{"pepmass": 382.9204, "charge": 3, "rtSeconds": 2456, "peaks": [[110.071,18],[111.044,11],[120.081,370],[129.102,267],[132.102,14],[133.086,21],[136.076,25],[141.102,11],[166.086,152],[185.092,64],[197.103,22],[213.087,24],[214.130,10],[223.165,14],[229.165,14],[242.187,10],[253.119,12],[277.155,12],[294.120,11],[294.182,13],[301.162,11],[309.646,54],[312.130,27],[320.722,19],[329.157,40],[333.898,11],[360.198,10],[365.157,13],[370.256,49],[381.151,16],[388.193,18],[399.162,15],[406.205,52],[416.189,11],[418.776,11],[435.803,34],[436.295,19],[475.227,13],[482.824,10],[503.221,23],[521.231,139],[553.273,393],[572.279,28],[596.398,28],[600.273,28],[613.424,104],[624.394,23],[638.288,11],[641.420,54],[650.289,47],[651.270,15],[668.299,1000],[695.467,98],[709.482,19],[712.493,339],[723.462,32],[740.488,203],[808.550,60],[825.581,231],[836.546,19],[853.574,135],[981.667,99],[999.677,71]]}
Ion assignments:
  166.086 y1 +F
  294.182 y2 +K
  641.420 b5
  740.488 b6 +V
  853.574 b7 +L
  981.667 b8 +K
  277.155 y2-NH3
  624.394 b5-NH3
  723.462 b6-NH3
  836.546 b7-NH3
  418.776 b7-NH3++
  482.824 b8-NH3++
  613.424 a5
  712.493 a6
  825.581 a7
  120.081 immonium F
Top candidate: RRKSLVLKF
Confidence in the match: secure, 99%
Alternatives: n/a
Error: -0.3 ppm; Cleavages seen: 4 of 8; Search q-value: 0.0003; Measured neutral mass: 1145.739 Da

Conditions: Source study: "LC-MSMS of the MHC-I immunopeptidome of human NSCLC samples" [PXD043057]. The sample derives from Homo sapiens. Recorded for this sample: material: lung tumor tissue; clinical group: non-small cell lung carcinoma; extract: MHC class I immunoprecipitation (W6/32), eluted peptides. The peptides were analyzed without enzymatic digestion. The instrument used was orbitrap.